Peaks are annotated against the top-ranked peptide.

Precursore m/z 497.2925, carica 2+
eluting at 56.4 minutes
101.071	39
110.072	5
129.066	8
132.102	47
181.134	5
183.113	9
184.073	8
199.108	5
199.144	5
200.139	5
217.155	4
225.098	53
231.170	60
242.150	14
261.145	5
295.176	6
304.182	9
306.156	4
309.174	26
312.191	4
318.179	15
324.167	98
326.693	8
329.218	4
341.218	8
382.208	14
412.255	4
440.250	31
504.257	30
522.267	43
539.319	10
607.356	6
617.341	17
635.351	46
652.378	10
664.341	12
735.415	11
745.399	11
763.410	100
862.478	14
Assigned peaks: 132.102 y1 +L, 231.170 y2 +V, 225.098 b2 +SH, 324.167 b3 +V, 522.267 b5 +PT, 635.351 b6 +L, 318.179 b6(2+), 763.410 b7 +Q, 382.208 b7(2+), 862.478 b8 +V, 341.218 y3-H2O, 306.156 b3-H2O, 504.257 b5-H2O, 617.341 b6-H2O, 309.174 b6-H2O(2+), 745.399 b7-H2O, 607.356 a6, 735.415 a7, 199.108 int PT, 242.150 int LQ, 312.191 int PTL, 440.250 int PTLQ, 539.319 int PTLQV, 101.071 imm. Q, 110.072 imm. H
Shortlist:
1. SHVPTLQVL - 99%
Error: +5.0 ppm
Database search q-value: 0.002
Protein: ATP synthase F(1) complex subunit delta, mitochondrial (Atp5f1d, Q9D3D9)
Observed mass: 992.570 Da
Stretches of unproven order: S1-H2, P4-T5

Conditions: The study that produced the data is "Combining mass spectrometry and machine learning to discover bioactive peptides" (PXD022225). The sample is from Mus musculus. Sample conditions: material: brain; strain: C57BL/KS; genotype: Lepr db/+; health: lean control; time: age 15 weeks. Was there a digestion step? No, the peptides were measured without protease treatment. The peptide ions were fragmented by HCD.